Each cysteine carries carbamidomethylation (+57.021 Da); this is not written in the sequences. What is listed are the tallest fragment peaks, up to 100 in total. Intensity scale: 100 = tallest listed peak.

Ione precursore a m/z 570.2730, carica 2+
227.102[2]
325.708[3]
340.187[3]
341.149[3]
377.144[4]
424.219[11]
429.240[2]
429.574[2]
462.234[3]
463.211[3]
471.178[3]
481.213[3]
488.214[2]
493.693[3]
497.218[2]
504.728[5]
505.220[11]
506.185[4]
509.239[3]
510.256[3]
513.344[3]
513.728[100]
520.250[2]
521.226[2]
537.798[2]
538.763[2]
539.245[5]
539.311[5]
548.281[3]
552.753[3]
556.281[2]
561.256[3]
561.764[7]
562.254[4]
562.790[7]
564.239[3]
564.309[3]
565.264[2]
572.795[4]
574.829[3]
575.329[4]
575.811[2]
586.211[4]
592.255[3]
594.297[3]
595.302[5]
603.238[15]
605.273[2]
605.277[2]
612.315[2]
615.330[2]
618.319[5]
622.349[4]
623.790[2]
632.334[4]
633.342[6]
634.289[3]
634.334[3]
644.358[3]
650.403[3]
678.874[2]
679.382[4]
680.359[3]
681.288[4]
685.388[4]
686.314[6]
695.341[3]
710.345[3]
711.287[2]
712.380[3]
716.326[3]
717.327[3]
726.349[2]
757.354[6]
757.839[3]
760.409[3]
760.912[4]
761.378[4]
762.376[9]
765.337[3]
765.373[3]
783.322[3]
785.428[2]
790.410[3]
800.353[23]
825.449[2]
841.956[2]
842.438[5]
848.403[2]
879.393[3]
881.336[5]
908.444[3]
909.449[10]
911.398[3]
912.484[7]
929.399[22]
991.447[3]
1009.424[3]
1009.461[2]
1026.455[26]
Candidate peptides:
1. IPENFDYNK	very strong, 99%
Chemical formula: C52H74N12O17 | Monoisotopic mass: 1138.5295 Da | Bonds covered: 7 of 8 | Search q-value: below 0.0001 | Observed mass: 1138.531 Da | Order not shown by the fragments: N8-K9
Identified fragments: int(PE) at 227.10, b3 at 340.19, int(NFD) at 377.14, y3 at 424.22, int(PENF) at 488.21, y8-H2O++ at 504.73, y8-NH3++ at 505.22, int(ENFD) at 506.19, y8++ at 513.73, y4 at 539.25, prec-NH3++ at 561.76, int(PENFD) at 603.24, y5 at 686.31, b6 at 716.33, y6-NH3 at 783.32, y6 at 800.35, b7 at 879.39, y7-H2O at 911.40, y7 at 929.40, y8-NH3 at 1009.42, y8 at 1026.46
Probably mixed in: TQFEGLESAR (2+), giving y4 at 462.23, y6 at 632.33, y7 at 761.38, y8 at 908.44

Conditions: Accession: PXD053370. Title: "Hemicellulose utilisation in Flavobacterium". Sample: Flavobacterium sp. F52. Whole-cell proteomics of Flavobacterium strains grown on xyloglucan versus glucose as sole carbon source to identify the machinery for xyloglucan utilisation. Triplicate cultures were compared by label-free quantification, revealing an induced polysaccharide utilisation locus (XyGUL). Experimental condition: strain: DSM2064 (UW101); material: whole cells; medium: minimal A medium with xyloglucan. Protease for the digest: trypsin. Mass spectrometer used: Orbitrap Fusion.